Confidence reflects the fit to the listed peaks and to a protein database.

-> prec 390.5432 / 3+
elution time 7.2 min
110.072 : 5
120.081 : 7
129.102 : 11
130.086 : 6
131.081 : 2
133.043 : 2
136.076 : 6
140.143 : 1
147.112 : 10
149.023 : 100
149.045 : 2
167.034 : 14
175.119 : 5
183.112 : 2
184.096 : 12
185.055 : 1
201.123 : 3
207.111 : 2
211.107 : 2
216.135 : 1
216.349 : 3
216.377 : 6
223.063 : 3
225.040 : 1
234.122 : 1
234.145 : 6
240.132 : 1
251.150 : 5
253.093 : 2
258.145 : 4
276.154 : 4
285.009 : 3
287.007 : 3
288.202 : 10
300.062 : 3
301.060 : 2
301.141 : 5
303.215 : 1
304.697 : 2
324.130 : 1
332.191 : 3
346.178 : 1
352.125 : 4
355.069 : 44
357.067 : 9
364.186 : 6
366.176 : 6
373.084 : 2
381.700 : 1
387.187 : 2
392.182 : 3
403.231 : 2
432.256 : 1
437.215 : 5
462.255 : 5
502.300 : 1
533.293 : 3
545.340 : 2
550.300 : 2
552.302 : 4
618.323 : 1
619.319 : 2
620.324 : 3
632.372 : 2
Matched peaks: 147.112 = y1 +K, 234.145 = y2 +S, 462.255 = y3 +K[Succinyl], 533.293 = y4 +A, 620.324 = y5 +S, 251.150 = b2 +LH, 366.176 = b3 +D, 437.215 = b4 +A, 550.300 = b5 +L, 129.102 = y1-H2O, 130.086 = y1-NH3, 216.135 = y2-H2O, 258.145 = y4-H2O++, 619.319 = b6-H2O, 110.072 = H immonium
Call: LHDALSAK[Succinyl]SK 0.99
Elemental formula: C50H84N14O18
Mass error: -0.9 ppm
Explained intensity: 20%
Cleavages seen: 8 of 9
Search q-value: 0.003
Observed mass: 1168.608 Da

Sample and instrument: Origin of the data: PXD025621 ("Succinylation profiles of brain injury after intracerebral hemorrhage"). The material is from Mus musculus. The proteins underwent trypsin digestion. Acquired on Q Exactive HF with HCD.